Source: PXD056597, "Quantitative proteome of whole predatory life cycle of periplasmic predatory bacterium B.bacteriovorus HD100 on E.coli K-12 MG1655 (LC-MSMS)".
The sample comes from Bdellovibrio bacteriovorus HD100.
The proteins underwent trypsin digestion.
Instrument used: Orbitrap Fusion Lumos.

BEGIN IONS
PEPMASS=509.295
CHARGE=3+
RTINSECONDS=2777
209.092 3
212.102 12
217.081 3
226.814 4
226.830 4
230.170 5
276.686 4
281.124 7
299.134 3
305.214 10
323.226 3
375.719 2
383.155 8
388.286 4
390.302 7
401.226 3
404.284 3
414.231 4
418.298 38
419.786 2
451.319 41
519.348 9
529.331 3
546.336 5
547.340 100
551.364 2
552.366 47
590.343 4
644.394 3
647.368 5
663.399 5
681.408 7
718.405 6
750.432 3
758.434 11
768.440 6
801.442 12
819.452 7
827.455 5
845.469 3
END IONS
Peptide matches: {"(+304.21)-LEPNSETK(+304.21)": "99%"}
PTMs: a TMTpro tag on the N-terminus and a TMTpro tag on K8
Theoretical neutral mass: 1524.8645 Da
Cleavages seen: 7 of 7
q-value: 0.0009
From protein: Chaperone protein HtpG (htpG, P61184)
Stretches of unproven order: none
Ion assignments:
b2: 547.340
y2: 552.366
y1: 451.319
b1: 418.298
internal-PN: 212.102
b4: 758.434
tag ion: 305.214
a2: 519.348
y3: 681.408
a1: 390.302
internal-PNS-H2O: 281.124
y4: 768.440
b5-H2O: 827.455
y3-H2O: 663.399
y2^2: 276.686
b2-H2O: 529.331
internal-SE: 217.081
internal-PNS: 299.134
b3: 644.394
y4-H2O: 750.432
b5: 845.469
y4-H2O^2: 375.719